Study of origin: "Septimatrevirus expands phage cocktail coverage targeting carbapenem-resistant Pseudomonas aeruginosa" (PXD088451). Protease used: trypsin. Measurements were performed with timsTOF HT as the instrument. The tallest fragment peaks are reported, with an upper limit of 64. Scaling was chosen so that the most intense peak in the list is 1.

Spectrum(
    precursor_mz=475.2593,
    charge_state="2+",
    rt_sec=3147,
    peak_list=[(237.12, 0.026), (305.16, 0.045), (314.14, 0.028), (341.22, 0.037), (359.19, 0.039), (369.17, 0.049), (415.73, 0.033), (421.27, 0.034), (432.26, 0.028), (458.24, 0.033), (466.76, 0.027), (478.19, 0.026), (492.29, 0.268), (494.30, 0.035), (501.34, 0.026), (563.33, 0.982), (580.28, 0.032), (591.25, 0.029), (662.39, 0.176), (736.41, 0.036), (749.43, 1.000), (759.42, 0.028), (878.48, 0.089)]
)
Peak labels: 492.29 (y4), 563.33 (y5), 662.39 (y6), 749.43 (y7), 878.48 (y8), 305.16 (y2-NH3), 369.17 (b4-H2O)
Proposed peptide: AESVAAVFR
Est. probability: 99%
PTMs: none | Chemical formula: C42H68N12O13 | Precursor mass error: +1.2 ppm | Share of listed intensity explained: 84% | Cleavages seen: 5 of 8 | Measured neutral mass: 948.504 Da | Order not shown by the fragments: A6-R9